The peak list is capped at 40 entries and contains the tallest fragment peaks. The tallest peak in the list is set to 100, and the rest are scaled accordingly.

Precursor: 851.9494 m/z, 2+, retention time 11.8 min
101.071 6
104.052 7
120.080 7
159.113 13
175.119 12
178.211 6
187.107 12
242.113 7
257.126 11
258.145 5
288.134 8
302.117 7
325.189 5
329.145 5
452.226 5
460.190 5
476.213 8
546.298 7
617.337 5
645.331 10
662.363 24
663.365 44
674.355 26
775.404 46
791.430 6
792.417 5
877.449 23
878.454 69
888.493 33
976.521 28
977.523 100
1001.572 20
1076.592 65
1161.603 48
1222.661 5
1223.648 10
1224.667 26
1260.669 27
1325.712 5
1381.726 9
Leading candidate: SVAGQVC(+57.02)LITGAGSGLGR
Reliability: 99%
Next best: -
PTMs: carbamidomethylation on C7
Elemental formula: C70H123N23O24S
Calculated monoisotopic mass: 1701.8832 Da
Error: +0.6 ppm
Backbone bonds with an ion: 11 of 17
Precursor neutral mass: 1701.884 Da
Annotation:
101.071 6 imm(Q)
104.052 7 ?
120.080 7 ?
159.113 13 a2
175.119 12 y1
178.211 6 ?
187.107 12 b2
242.113 7 ?
257.126 11 int(AGQ)
258.145 5 b3
288.134 8 ?
302.117 7 ?
325.189 5 ?
329.145 5 ?
452.226 5 ?
460.190 5 ?
476.213 8 ?
546.298 7 y6
617.337 5 y7
645.331 10 ?
662.363 24 ?
663.365 44 ?
674.355 26 y8
775.404 46 y9
791.430 6 ?
792.417 5 ?
877.449 23 ?
878.454 69 ?
888.493 33 y10
976.521 28 ?
977.523 100 ?
1001.572 20 y11
1076.592 65 ?
1161.603 48 y12
1222.661 5 ?
1223.648 10 ?
1224.667 26 ?
1260.669 27 y13
1325.712 5 ?
1381.726 9 ?
Probably co-isolated: MSTGTFVVSQPLNYR (2+), giving y3 452.226, y5 662.363, y7 877.449, y8 976.521, y10 1222.661

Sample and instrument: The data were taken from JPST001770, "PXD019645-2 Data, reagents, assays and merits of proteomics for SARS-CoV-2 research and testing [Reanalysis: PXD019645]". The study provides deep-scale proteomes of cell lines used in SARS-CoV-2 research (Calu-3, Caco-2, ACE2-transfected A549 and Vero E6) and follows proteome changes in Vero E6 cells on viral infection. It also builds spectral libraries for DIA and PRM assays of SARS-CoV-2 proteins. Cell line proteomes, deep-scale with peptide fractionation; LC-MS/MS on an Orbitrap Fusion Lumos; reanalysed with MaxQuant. Digestion of the proteins employed trypsin. MS/MS acquired on Orbitrap Fusion Lumos.